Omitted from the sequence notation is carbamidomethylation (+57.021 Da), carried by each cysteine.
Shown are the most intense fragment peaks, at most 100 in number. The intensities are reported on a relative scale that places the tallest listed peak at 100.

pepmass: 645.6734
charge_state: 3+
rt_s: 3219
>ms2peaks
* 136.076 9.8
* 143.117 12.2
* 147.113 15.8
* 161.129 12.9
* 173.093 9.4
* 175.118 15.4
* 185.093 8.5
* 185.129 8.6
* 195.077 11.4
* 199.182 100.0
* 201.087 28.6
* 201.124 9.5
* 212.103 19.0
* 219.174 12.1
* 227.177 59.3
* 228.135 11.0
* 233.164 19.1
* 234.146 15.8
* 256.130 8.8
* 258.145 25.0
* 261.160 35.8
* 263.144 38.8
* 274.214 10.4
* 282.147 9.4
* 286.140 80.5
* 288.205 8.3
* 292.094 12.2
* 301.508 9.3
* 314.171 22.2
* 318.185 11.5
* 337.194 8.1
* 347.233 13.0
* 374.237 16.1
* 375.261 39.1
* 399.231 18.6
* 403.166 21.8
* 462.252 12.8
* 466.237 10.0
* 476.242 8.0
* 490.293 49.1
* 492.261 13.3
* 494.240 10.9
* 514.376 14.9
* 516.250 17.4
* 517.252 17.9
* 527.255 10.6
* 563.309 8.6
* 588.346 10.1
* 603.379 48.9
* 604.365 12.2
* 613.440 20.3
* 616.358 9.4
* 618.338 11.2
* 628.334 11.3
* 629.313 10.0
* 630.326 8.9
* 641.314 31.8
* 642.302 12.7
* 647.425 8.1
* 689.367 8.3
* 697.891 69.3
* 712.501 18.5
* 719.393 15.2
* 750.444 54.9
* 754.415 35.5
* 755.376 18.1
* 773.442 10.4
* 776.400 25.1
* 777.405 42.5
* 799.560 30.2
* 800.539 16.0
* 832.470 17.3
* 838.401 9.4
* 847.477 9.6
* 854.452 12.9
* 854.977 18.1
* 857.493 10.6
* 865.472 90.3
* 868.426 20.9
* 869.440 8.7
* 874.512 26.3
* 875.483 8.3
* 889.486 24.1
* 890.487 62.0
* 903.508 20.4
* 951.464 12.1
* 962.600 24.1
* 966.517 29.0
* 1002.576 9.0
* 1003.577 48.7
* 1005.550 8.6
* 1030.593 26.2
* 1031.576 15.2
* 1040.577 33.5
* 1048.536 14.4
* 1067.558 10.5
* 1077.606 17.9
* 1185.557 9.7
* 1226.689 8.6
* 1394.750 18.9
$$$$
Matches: unidentified
Precursor neutral mass: 1933.998 Da

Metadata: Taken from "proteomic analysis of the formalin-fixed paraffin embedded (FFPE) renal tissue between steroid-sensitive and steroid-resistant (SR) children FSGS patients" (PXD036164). Species sampled: Homo sapiens. The sample: material: kidney biopsy, formalin-fixed paraffin-embedded; clinical group: focal segmental glomerulosclerosis (children). The protease used was trypsin. The peptide ions were fragmented by HCD; the mass spectrometer was Q Exactive HF.